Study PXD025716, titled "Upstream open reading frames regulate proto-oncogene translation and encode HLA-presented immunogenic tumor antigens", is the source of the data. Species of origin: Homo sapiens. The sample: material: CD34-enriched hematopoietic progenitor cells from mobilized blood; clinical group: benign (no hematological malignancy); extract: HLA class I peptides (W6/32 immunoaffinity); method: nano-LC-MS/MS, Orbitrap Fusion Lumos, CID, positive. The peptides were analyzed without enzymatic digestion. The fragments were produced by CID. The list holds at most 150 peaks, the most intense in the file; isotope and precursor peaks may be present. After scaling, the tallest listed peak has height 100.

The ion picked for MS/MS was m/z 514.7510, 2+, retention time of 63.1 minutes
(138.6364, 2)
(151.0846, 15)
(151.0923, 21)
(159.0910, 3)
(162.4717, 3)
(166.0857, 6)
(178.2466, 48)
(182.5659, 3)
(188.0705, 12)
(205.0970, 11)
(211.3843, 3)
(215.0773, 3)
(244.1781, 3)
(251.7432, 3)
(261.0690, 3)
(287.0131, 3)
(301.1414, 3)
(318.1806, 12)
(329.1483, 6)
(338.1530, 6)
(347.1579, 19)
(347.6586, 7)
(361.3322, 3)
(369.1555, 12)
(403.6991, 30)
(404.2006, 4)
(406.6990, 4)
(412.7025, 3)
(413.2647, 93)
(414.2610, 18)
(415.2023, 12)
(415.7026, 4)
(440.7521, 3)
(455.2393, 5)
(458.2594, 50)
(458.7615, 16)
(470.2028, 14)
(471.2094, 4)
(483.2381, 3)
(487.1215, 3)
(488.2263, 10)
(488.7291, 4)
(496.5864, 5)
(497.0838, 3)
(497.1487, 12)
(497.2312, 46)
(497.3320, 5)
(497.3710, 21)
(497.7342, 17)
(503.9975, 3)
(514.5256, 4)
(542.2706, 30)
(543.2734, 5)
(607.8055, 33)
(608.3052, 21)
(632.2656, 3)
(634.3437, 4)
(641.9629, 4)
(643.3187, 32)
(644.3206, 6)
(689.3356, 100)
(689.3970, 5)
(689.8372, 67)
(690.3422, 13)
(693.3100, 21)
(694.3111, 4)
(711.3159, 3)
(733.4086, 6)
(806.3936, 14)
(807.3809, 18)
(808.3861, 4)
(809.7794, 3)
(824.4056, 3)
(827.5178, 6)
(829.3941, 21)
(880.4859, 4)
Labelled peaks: 205.10 (y1 +W) | 318.18 (y2 +L) | 455.24 (y3 +H) | 542.27 (y4 +S) | 643.32 (y5 +T) | 829.39 (y6 +W) | 415.20 (y6^2) | 711.32 (b6) | 824.41 (b7 +L) | 412.70 (b7^2) | 369.16 (b3-17) | 470.20 (b4-17) | 693.31 (b6-18) | 347.16 (b6-18^2) | 806.39 (b7-18) | 807.38 (b7-17) | 403.70 (b7-18^2) | 159.09 (immonium W) | 347.66 (b6-18^2 13C) | 404.20 (b7-18^2 13C) | 415.70 (y6^2 13C) | 471.21 (b4-17 13C) | 543.27 (y4 13C) | 644.32 (y5 13C) | 694.31 (b6-18 13C) | 808.39 (b7-17 13C)
Call: QAWTSHLW
Reliability: almost certain
Runners-up: n/a
Modifications: none | Molecular formula: C49H65N13O12 | Error: -0.1 ppm | Organism: Homo sapiens | Neutral mass: 1027.487 Da | Residues the ladder does not order: Q1-A2